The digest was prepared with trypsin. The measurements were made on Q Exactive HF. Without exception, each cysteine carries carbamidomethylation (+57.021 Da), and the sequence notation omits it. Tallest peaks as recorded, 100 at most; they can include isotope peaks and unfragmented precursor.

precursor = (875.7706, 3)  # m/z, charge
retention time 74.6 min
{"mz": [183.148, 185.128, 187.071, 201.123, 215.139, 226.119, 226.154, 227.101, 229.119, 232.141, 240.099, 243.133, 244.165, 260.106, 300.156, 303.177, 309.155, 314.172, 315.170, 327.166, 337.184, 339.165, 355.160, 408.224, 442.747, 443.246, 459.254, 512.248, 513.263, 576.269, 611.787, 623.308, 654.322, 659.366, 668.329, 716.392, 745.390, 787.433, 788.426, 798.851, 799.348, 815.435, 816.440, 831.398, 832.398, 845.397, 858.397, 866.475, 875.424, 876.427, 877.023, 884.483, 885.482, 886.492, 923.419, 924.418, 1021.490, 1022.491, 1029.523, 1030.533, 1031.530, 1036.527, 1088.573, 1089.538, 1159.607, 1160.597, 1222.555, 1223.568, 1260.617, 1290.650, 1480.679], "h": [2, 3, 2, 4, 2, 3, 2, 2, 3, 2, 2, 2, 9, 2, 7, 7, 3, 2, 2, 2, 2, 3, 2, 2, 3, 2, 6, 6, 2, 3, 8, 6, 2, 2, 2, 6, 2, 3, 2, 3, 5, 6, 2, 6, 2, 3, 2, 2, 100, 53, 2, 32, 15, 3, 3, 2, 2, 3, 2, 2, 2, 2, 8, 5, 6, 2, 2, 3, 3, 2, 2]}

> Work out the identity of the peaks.
244.17,y2 +PK
459.25,y5 +SGA
659.37,y7 +TV
716.39,y8 +G
787.43,y9 +A
884.48,y10 +P
442.75,y10++
1088.57,y12 +GF
1159.61,y13 +A
1290.65,y14 +M
229.12,b2 +LD
923.42,b8
576.27,b10++ +ID
611.79,b11++ +A
668.33,b12++ +L
226.15,y2-H2O
866.48,y10-H2O
201.12,a2
185.13,AI internal
187.07,DA internal
226.12,PAG internal
260.11,MAG internal
300.16,DAI internal
327.17,PAGT internal
513.26,PAGTVS internal
443.25,y10++ 13C
885.48,y10 13C
886.49,y10 13C2
924.42,b8 13C

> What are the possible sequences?
1. LDEKNHDAIDALMAGFPAGTVSGAPK (0.99)

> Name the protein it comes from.
Anthranilate synthase component 1 (trpE, A0A1I7NWA3, Hyphomicrobium facile), residues 417 to 442.